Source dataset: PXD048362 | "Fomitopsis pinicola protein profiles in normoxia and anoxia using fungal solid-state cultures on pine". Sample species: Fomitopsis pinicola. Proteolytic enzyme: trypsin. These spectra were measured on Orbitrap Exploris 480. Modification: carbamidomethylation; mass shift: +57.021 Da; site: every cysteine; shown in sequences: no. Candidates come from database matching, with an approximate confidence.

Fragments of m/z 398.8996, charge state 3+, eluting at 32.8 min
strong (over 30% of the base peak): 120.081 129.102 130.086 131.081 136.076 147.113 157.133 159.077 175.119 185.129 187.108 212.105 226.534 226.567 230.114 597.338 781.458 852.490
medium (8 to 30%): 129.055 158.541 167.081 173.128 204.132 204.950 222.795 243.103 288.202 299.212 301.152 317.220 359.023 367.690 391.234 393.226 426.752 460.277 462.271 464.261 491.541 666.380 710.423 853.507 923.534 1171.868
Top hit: IASAAALHALEK, probability 99%
PTMs: none
Calculated mass: 1193.6768 Da
Error: +0.1 ppm
Explained intensity: 43%
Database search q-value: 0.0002
Measured neutral mass: 1193.677 Da
Order not fixed by the main ion series: I1-A2, A9-E11
Assigned peaks: y1-H2O (129.102) | y1-NH3 (130.086) | y1 (147.113) | a2 (157.133) | b2 (185.129) | internal ASA-H2O (212.105) | internal ASA (230.114) | internal ASAA (301.152) | y7++ (391.234) | precursor-NH3+++ (393.226) | y8++ (426.752) | y4 (460.277) | y9++ (462.271) | y5 (597.338) | y6 (710.423) | y7 (781.458) | y8 (852.490) | y9 (923.534)